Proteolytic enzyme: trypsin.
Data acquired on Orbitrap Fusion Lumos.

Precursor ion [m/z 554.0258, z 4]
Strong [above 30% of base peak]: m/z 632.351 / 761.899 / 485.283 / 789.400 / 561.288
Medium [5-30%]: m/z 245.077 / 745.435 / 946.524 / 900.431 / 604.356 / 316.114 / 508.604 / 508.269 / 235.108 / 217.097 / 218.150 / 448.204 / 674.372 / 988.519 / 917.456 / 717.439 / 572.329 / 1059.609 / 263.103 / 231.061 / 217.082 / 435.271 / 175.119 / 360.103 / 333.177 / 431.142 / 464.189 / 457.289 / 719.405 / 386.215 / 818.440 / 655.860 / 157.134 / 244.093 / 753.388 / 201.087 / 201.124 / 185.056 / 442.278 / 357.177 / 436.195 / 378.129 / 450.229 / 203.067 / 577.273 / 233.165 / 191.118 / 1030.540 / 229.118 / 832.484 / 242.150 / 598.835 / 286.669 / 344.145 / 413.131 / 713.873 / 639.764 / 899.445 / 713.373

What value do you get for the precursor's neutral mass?
The value is 2212.074 Da, the product of (m/z − 1.00728) and 4.

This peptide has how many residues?
It contains 18 residues.

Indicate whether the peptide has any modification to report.
The answer is no.

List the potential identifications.
FDDEALPDNHINLFHFIR
Est. probability: 99%

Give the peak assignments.
175.119 [y1], 235.108 [a2], 263.103 [b2], 286.669 [y4++], 316.114 [int DEA], 360.103 [int DDE], 378.129 [b3], 431.142 [int DDEA], 435.271 [y3], 464.189 [int PDNH], 508.269 [y12+++], 508.604 [y12+++ isotope], 572.329 [y4], 577.273 [int PDNHI], 598.835 [y9++], 655.860 [y10++], 713.373 [y11++], 713.873 [y11++ isotope], 719.405 [y5], 753.388 [y12-NH3++], 761.899 [y12++], 818.440 [y13++], 832.484 [y6], 946.524 [y7], 1059.609 [y8]
Probable co-eluting peptide: RGTAVFLQDILDDAK, 3+, precursor 554.63. Ions: 218.150 [y2], 333.177 [y3], 386.215 [b4], 448.204 [y4], 485.283 [b5], 561.288 [y5], 632.351 [b6], 674.372 [y6], 745.435 [b7], 789.400 [y7], 917.456 [y8], 988.519 [b9], 1030.540 [y9]